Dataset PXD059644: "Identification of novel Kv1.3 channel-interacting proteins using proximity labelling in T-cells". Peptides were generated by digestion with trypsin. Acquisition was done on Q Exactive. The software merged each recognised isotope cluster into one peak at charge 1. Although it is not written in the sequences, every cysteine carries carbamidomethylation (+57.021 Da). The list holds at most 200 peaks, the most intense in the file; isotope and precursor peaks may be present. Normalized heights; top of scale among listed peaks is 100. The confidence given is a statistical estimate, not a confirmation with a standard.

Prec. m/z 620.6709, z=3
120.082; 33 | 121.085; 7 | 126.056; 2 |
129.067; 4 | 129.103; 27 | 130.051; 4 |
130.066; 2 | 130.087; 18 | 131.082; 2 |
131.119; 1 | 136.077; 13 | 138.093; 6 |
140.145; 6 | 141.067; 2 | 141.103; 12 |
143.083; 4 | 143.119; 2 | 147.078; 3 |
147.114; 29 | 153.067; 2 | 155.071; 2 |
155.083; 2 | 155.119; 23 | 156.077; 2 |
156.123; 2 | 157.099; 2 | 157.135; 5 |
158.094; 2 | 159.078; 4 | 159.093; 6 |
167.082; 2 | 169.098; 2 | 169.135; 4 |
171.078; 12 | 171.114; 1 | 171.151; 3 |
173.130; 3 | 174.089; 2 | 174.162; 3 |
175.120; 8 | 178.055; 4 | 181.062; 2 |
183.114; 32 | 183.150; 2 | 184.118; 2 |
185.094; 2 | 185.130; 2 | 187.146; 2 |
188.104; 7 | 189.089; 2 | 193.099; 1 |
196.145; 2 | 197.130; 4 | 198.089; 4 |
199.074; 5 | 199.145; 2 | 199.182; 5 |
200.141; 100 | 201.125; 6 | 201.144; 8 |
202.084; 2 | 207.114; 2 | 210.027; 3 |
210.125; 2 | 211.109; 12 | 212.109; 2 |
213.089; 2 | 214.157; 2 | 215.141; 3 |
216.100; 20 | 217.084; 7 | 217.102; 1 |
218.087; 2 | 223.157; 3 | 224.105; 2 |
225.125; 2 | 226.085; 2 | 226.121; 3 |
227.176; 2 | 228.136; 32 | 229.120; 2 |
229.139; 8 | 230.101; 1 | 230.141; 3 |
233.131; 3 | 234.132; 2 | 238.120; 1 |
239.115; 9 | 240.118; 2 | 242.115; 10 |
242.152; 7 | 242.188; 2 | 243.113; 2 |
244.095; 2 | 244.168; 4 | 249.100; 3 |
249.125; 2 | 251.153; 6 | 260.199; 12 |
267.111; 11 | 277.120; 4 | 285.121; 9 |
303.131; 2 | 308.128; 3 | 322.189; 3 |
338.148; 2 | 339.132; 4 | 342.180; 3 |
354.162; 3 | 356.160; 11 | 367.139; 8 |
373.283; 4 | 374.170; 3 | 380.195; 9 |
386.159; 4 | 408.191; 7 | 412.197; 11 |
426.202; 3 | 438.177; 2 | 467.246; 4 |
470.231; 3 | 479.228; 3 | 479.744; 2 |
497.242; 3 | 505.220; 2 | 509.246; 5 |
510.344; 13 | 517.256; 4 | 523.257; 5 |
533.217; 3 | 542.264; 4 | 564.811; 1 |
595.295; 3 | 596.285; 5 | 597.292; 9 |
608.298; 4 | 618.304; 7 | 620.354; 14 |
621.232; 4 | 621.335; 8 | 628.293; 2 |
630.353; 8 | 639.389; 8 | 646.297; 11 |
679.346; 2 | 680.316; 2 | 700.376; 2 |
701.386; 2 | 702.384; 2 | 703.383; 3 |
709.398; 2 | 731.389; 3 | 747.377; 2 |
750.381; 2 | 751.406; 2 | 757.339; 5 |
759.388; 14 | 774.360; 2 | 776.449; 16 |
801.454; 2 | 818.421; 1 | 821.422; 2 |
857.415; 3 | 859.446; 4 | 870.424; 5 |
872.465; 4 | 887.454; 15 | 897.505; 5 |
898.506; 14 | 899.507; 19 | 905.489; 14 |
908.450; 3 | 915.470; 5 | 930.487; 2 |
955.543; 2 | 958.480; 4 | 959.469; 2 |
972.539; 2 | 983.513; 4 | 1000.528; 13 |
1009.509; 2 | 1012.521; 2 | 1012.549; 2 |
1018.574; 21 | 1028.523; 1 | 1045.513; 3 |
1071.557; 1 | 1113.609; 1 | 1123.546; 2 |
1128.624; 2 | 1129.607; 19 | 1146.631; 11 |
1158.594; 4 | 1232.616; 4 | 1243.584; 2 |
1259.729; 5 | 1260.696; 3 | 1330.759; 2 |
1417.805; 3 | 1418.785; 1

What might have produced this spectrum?
NLNTSALQLEHEHLIK
Confidence: near certain, 99%

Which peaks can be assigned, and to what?
y1-18: 129.103
y1-17: 130.087
y1: 147.114
y3^2: 187.146
a2: 200.141
a2 isotope: 201.144
b2-18: 210.125
b2-17: 211.109
b2: 228.136
b2 isotope: 229.139
b2 2nd isotope: 230.141
y2-18: 242.188
y2: 260.199
NTS-18 internal: 285.121
NTS internal: 303.131
b3: 342.180
y3: 373.283
NTSA internal: 374.170
LEH internal: 380.195
b4-17: 426.202
y4: 510.344
HEHL internal: 517.256
EHEH internal: 533.217
y9-18^2: 564.811
y5: 639.389
y12^2: 709.398
y13-17^2: 751.406
y6: 776.449
y7: 905.489
y8: 1018.574
y9-18: 1128.624
y9-17: 1129.607
y9: 1146.631
y10: 1259.729
y11: 1330.759
y12: 1417.805

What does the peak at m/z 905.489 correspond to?
It is y7 at m/z 905.489: the last 7 residues (EHEHLIK), charge 1+.

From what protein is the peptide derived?
Thyroid receptor-interacting protein 11 (TRIP11, Q15643), residues 751 to 766.